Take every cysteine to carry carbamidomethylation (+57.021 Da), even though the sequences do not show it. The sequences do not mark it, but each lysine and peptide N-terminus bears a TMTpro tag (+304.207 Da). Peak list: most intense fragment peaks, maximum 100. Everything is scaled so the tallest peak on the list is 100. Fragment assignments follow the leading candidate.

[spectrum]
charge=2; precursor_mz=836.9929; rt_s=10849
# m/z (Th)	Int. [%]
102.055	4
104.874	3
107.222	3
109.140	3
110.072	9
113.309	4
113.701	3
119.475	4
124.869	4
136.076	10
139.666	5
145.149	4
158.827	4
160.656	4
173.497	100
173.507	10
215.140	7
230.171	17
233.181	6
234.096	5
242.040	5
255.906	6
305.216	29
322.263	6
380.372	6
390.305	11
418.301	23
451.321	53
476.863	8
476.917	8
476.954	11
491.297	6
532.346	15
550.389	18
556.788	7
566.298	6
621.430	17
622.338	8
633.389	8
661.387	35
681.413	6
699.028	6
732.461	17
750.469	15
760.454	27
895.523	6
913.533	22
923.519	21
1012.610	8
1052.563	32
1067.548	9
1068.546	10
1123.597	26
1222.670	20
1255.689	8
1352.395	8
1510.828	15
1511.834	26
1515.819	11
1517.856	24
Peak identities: 451.321 [y1 +K], 550.389 [y2 +V], 621.430 [y3 +A], 750.469 [y4 +E], 913.533 [y5 +Y], 1012.610 [y6 +V], 1255.689 [y8 +NE], 418.301 [b1 +L], 532.346 [b2 +N], 661.387 [b3 +E], 760.454 [b4 +V], 923.519 [b5 +Y], 1052.563 [b6 +E], 1123.597 [b7 +A], 1222.670 [b8 +V], 732.461 [y4-H2O], 895.523 [y5-H2O], 390.305 [a1], 633.389 [a3], 102.055 [E immonium], 136.076 [Y immonium], 305.216 [tag ion]
Peptide call: LNEVYEAVK (99%)
Modifications: only the fixed ones
Molecular formula: C64[13C]14H127N13[15N]4O22
Calculated mass: 1671.9693 Da
Matched intensity: 52%
Backbone bonds with an ion: 8 of 8
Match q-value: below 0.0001
Measured neutral mass: 1671.971 Da
Order not shown by the fragments: none

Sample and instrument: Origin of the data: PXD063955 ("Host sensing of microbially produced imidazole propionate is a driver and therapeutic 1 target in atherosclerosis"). Taxonomy: Mus musculus. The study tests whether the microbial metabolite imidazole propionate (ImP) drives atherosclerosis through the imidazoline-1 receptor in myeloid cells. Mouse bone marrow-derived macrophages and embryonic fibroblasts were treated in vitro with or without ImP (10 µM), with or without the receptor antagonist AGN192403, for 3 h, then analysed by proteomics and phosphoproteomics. Cleaved with trypsin. Note that the data were acquired on Orbitrap Fusion with HCD fragmentation.